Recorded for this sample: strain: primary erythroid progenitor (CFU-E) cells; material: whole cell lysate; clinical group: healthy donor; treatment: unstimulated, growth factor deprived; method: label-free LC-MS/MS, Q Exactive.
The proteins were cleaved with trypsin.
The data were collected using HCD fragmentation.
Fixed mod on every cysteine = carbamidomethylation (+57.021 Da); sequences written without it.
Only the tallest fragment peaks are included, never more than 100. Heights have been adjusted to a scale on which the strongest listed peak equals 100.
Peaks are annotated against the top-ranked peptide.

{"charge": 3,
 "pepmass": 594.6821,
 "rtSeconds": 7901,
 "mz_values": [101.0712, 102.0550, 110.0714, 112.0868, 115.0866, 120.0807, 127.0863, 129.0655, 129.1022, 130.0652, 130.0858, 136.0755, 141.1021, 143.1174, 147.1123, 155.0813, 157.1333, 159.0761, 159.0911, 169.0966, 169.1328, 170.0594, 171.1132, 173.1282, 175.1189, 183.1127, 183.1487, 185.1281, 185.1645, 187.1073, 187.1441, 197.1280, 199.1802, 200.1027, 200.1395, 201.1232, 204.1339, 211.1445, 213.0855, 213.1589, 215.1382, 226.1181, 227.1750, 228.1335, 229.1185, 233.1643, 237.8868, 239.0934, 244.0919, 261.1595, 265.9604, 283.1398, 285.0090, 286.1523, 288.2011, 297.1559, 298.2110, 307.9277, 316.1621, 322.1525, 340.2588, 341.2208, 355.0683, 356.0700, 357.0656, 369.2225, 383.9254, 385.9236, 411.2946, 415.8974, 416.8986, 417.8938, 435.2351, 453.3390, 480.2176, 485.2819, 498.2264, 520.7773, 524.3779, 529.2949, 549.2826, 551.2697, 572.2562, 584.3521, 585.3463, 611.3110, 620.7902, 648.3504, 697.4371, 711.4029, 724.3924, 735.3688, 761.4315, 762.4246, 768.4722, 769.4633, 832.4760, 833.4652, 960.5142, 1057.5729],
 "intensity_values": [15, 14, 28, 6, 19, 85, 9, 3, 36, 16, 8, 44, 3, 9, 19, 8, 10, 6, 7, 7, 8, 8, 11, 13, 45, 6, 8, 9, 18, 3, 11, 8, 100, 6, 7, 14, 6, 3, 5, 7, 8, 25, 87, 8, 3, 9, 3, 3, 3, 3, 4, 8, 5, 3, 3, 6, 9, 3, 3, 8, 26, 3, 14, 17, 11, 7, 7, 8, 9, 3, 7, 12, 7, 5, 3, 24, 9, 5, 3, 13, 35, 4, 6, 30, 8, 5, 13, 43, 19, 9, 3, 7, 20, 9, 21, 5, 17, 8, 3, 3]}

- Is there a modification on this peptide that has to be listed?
  Yes. What should be reported: oxidation on M16.

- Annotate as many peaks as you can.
  - 175.1189: y1
- 322.1525: y2
- 435.2351: y3
- 549.2826: y4
- 648.3504: y5
- 761.4315: y6
- 832.4760: y7
- 960.5142: y8
- 1057.5729: y9
- 529.2949: y9++
- 227.1750: b2
- 340.2588: b3
- 453.3390: b4
- 524.3779: b5
- 485.2819: y4-CH4SO
- 584.3521: y5-CH4SO
- 316.1621: y5-NH3++
- 697.4371: y6-CH4SO
- 768.4722: y7-CH4SO
- 520.7773: y9-NH3++
- 199.1802: a2
- 283.1398: internal GPQ
- 297.1559: internal PQA
- 298.2110: internal ILA
- 411.2946: internal IILA
- 101.0712: immonium Q
- 112.0868: immonium R-NH3

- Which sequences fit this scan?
  LIILASGGPQALVNIM(ox)R
Confidence: 0.99

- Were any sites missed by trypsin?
  Count: 0.